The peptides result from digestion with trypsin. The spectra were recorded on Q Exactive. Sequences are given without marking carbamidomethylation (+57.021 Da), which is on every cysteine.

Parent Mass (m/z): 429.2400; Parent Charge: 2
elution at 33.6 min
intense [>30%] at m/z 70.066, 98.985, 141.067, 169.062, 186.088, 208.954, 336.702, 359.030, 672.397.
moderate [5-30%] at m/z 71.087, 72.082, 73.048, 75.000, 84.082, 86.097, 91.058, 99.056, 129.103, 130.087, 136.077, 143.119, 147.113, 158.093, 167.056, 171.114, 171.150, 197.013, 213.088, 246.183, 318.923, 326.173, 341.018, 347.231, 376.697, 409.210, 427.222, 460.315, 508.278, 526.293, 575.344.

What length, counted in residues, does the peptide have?
8 amino acid residues.

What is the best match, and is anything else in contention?
ANPDITVK (99%)

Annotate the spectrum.
Imm-P (70.066); Imm-V (72.082); Imm-K-NH3 (84.082); Imm-L/I (86.097); y1-H2O (129.103); y1-NH3 (130.087); y1 (147.113); a2 (158.093); b2-NH3 (169.062); b2 (186.088); int. PD (213.088); y2 (246.183); int. PDI (326.173); y6++ (336.702); y3 (347.231); int. PDIT (427.222); y4 (460.315); int. PDITV (526.293); y5 (575.344); y6 (672.397)

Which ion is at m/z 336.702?
Assignment for m/z 336.702: y6++, i.e. the last 6 residues (PDITVK), charge 2+.

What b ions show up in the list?
b2.

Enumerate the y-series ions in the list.
y1, y2, y3, y4, y5 and y6.

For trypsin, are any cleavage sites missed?
It has none.